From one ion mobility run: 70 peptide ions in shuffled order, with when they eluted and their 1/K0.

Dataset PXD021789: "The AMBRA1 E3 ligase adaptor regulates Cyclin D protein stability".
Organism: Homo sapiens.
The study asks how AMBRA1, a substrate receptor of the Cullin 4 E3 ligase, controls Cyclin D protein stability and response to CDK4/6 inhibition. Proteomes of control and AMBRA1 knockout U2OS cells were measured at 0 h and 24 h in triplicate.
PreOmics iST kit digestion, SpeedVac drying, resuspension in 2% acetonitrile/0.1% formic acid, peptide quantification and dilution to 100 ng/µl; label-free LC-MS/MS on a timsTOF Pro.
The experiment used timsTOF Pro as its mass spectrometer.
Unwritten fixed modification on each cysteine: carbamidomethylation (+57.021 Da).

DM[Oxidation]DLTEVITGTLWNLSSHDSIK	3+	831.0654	38.3	1.093
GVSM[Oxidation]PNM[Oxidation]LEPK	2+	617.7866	8.9	0.917
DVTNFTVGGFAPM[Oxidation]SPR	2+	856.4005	22.6	1.072
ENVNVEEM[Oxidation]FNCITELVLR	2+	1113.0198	36.1	1.241
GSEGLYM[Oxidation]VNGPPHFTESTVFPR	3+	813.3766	23.4	0.962
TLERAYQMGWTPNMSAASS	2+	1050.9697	15.7	1.182
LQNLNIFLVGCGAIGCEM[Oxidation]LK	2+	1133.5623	31.4	1.260
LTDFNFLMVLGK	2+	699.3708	34.8	0.989
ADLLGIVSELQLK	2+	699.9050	34.3	1.010
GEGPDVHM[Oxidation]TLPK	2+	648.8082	9.4	0.940
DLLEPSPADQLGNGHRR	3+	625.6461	35.2	0.902
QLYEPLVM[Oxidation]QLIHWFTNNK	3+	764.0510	41.7	1.004
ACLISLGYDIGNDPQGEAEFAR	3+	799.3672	27.1	0.956
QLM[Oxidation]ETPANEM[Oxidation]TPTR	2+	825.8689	8.4	1.029
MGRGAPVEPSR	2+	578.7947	3.7	0.914
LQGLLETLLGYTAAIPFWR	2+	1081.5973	46.9	1.249
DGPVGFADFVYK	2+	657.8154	25.3	0.963
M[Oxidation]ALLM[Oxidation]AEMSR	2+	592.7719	14.5	0.914
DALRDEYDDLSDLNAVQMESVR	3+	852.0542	25.5	1.051
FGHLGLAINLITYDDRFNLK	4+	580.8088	30.0	0.882
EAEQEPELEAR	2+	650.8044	8.8	0.947
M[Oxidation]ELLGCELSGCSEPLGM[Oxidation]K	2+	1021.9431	20.8	1.172
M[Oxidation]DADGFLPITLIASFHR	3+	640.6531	35.3	0.934
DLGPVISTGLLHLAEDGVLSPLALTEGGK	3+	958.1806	42.2	1.039
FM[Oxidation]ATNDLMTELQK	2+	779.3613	21.5	1.039
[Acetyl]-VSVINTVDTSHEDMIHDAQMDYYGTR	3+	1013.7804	26.9	1.096
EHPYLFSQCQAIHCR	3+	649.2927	14.7	0.919
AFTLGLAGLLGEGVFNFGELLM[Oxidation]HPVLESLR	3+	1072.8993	47.0	1.139
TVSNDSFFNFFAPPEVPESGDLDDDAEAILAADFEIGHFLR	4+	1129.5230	45.8	1.215
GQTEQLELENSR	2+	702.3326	10.8	0.964
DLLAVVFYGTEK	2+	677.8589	31.4	1.014
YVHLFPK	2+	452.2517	13.3	0.859
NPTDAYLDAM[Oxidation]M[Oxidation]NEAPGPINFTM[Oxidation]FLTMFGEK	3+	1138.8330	40.9	1.112
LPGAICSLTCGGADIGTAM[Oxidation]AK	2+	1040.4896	21.6	1.202
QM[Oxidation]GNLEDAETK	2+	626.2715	4.1	0.917
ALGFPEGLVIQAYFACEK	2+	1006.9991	35.3	1.182
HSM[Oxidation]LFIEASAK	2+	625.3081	12.7	0.929
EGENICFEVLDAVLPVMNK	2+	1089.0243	38.2	1.226
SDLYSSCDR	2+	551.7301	5.0	0.869
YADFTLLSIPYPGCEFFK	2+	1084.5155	37.8	1.228
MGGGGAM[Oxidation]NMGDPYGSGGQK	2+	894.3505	9.6	1.057
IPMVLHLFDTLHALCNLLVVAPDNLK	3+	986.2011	45.6	1.091
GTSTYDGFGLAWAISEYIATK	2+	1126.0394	40.1	1.248
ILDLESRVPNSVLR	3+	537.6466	25.3	0.875
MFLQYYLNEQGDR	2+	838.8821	24.6	1.076
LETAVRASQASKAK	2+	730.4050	17.9	1.057
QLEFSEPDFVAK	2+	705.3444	22.0	0.999
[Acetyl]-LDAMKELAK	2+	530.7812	18.6	0.912
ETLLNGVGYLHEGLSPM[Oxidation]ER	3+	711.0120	22.9	0.909
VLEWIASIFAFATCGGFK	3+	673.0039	46.7	0.960
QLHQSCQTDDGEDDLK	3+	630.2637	6.1	0.859
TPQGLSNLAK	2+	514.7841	11.2	0.858
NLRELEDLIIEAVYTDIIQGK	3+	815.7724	46.9	1.044
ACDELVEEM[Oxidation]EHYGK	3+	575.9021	12.0	0.864
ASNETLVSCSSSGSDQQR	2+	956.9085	7.6	1.105
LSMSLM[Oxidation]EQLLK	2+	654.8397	21.5	0.981
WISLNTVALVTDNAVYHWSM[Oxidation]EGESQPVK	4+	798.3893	36.0	1.035
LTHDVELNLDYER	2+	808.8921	17.7	1.077
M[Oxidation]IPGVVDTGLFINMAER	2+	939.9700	30.8	1.133
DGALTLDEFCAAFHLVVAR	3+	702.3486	37.2	0.936
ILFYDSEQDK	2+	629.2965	16.8	0.943
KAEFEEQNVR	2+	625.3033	5.6	0.942
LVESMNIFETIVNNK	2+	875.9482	30.9	1.130
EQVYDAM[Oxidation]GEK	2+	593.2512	4.7	0.901
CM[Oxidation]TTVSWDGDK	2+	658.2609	10.8	0.930
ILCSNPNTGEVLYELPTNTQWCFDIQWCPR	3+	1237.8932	35.9	1.148
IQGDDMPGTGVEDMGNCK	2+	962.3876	8.8	1.108
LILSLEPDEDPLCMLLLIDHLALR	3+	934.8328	46.8	1.121
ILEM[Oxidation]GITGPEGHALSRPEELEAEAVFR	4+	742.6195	24.0	0.992
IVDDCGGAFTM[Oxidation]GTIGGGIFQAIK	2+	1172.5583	29.4	1.257